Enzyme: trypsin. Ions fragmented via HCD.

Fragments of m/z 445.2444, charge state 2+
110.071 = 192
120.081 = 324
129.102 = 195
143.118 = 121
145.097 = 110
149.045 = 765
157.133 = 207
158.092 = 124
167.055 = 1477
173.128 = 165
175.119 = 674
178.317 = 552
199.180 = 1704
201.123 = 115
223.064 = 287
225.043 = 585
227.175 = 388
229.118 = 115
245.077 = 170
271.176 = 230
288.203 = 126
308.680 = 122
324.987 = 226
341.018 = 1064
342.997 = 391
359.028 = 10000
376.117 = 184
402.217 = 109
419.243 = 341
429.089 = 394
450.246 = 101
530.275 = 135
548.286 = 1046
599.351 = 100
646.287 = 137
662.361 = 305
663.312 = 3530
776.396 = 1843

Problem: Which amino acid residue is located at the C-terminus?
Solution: Arginine, symbol R.

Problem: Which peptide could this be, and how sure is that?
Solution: ILDEMLR (98%)

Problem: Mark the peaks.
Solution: 175.119 (y1), 288.203 (y2), 419.243 (y3), 548.286 (y4), 663.312 (y5), 776.396 (y6), 227.175 (b2), 158.092 (y1-NH3), 271.176 (y2-NH3), 402.217 (y3-NH3), 530.275 (y4-H2O), 646.287 (y5-NH3), 199.180 (a2), 376.117 (int. DEM)

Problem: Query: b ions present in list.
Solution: b2.

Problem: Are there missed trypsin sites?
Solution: None present.

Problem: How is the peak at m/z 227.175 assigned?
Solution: That peak, m/z 227.175, is b2: the first 2 residues (IL), charge 1+.